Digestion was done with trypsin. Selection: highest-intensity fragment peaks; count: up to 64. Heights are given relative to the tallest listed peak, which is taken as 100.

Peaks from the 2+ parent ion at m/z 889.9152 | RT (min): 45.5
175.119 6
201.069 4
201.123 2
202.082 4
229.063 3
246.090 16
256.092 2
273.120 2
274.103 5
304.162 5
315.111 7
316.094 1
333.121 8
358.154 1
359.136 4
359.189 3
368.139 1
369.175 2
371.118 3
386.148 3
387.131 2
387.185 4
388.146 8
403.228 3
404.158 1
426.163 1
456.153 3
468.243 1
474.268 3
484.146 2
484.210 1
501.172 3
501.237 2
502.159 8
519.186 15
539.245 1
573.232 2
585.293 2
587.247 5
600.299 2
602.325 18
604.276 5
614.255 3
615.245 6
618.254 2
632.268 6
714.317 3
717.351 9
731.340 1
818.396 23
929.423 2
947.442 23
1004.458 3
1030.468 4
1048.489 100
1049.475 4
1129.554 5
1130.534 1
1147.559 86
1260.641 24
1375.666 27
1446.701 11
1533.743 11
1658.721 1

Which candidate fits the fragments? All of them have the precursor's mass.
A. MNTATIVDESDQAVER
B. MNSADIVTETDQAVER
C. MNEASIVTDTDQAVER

Chosen: B (MNSADIVTETDQAVER). Counting the matched b and y ions gives 8 for A, 20 for B and 9 for C.

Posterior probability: 0.98
Peak assignments:
175.12: y1
304.16: y2
403.23: y3
474.27: y4
602.33: y5
717.35: y6
818.40: y7
947.44: y8
1048.49: y9
1147.56: y10
1260.64: y11
1375.67: y12
1446.70: y13
1533.74: y14
246.09: b2
333.12: b3
404.16: b4
519.19: b5
632.27: b6
731.34: b7
585.29: y5-NH3
929.42: y8-H2O
1030.47: y9-H2O
1129.55: y10-H2O
1130.53: y10-NH3
229.06: b2-NH3
315.11: b3-H2O
316.09: b3-NH3
386.15: b4-H2O
387.13: b4-NH3
501.17: b5-H2O
502.16: b5-NH3
614.26: b6-H2O
615.25: b6-NH3
714.32: b7-NH3
604.28: a6
201.12: int VT
202.08: int NS
256.09: int SAD-H2O
273.12: int NSA
274.10: int SAD
387.19: int SADI
388.15: int NSAD